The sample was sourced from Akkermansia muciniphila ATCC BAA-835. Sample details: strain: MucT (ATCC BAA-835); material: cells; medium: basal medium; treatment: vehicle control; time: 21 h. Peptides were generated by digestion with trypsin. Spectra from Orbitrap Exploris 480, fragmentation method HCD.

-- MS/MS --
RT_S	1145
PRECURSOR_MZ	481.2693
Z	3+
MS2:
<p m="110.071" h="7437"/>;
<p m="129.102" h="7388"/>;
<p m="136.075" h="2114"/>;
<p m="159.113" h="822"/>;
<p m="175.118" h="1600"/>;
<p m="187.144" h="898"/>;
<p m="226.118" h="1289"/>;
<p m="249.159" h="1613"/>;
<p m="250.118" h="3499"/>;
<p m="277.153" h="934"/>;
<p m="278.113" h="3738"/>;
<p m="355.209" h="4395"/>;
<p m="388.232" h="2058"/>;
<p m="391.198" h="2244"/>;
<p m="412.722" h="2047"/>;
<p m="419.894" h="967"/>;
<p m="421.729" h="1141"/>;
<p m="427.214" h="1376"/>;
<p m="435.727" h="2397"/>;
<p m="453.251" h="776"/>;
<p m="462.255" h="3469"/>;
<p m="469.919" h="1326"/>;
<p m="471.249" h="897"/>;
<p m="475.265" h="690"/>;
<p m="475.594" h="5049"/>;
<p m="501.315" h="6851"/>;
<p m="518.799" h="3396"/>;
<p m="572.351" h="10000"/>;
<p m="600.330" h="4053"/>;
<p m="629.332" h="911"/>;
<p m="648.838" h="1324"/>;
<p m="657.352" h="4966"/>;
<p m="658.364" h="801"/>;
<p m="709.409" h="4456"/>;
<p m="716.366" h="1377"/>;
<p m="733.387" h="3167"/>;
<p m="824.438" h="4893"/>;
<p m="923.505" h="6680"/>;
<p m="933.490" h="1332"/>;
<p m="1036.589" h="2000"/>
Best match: KNYIVDHALNVR, 99%
Modified residues: none
Chemical formula: C64H104N20O18
Precursor error: +1.6 ppm
Bonds covered: 10 of 11
Source protein: DNA gyrase subunit B (gyrB, B2URM5)
Residues the ladder does not order: N10-V11
Peaks accounted for:
m/z 110.071: immonium H
m/z 136.075: immonium Y
m/z 175.118: y1
m/z 226.118: b2-NH3
m/z 249.159: internal YI-CO
m/z 250.118: internal NY-CO
m/z 277.153: internal YI
m/z 278.113: internal NY
m/z 355.209: y6++
m/z 388.232: y3
m/z 391.198: internal NYI
m/z 412.722: y7++
m/z 427.214: b7-NH3++
m/z 435.727: b7++
m/z 453.251: y8-H2O++
m/z 462.255: y8++
m/z 471.249: b8++
m/z 475.265: prec-H2O+++
m/z 475.594: prec-NH3+++
m/z 501.315: y4
m/z 518.799: y9++
m/z 572.351: y5
m/z 600.330: y10++
m/z 648.838: y11-NH3++
m/z 657.352: y11++
m/z 709.409: y6
m/z 716.366: b6-NH3
m/z 733.387: b6
m/z 824.438: y7
m/z 923.505: y8
m/z 1036.589: y9